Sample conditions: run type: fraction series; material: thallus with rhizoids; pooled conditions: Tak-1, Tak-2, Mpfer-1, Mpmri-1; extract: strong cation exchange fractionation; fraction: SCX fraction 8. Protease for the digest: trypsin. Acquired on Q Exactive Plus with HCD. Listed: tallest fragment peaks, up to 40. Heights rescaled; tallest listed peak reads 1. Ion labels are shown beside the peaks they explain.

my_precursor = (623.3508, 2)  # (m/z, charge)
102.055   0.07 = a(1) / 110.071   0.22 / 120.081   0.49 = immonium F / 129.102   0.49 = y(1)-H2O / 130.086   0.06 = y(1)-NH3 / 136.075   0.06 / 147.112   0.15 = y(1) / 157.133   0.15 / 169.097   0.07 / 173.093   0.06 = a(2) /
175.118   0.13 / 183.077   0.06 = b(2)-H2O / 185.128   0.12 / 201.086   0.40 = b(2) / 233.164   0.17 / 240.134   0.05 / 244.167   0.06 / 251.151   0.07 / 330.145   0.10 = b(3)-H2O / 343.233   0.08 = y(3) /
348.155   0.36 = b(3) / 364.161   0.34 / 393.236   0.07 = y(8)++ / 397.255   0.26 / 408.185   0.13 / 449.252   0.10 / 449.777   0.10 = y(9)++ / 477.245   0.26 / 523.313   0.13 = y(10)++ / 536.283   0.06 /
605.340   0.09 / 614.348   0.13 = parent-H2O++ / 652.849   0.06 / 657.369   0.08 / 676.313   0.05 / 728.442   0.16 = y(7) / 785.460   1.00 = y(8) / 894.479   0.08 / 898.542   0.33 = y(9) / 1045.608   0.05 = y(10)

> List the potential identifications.
EAFIGGATRPVK
Confidence: 99%

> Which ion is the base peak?
mz=785.460; ion=y(8); description=the last 8 residues (GGATRPVK), charge 1+